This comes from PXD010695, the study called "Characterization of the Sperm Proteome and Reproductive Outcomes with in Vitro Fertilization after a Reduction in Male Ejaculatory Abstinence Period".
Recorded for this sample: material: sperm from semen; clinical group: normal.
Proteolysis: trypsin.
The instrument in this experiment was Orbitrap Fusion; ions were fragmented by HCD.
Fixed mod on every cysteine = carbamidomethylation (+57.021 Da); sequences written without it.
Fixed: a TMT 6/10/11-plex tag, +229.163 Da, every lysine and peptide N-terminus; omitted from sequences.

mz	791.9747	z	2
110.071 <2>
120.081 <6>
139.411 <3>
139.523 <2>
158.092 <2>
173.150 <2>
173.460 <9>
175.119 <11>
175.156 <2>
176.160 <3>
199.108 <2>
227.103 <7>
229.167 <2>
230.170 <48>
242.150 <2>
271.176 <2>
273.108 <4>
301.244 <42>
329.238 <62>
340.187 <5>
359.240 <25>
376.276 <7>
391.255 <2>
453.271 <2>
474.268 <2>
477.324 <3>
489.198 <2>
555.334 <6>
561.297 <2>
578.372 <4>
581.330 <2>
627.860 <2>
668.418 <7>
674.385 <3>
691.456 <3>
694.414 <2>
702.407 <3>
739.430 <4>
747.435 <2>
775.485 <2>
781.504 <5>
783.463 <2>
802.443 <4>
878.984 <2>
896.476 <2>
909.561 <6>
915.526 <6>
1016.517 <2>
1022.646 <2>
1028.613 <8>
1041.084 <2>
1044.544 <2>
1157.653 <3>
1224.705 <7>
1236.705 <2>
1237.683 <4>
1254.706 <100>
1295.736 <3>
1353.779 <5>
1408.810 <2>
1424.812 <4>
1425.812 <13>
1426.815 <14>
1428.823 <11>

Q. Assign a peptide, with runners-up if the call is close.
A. VPEILQLSDALR
Conf.: 99%

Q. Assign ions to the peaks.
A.
ion	m/z
y_1-NH3	158.09
y_1	175.12
PE-CO internal	199.11
PE internal	227.10
whole tag	230.17
LQ internal	242.15
y_2-NH3	271.18
a_1	301.24
b_1	329.24
PEI internal	340.19
y_3	359.24
PEIL internal	453.27
y_4	474.27
b_3	555.33
y_5	561.30
PEILQ internal	581.33
y_11²⁺	627.86
b_4	668.42
y_6	674.39
PEILQL internal	694.41
b_5	781.50
precursor-NH3²⁺	783.46
y_7	802.44
b_6	909.56
y_8	915.53
b_7	1022.65
y_9	1028.61
y_10	1157.65
b_9	1224.71
y_11-H2O	1236.71
y_11-NH3	1237.68
y_11	1254.71
b_10	1295.74

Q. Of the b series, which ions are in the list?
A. b1, b3, b4, b5, b6, b7, b9 and b10.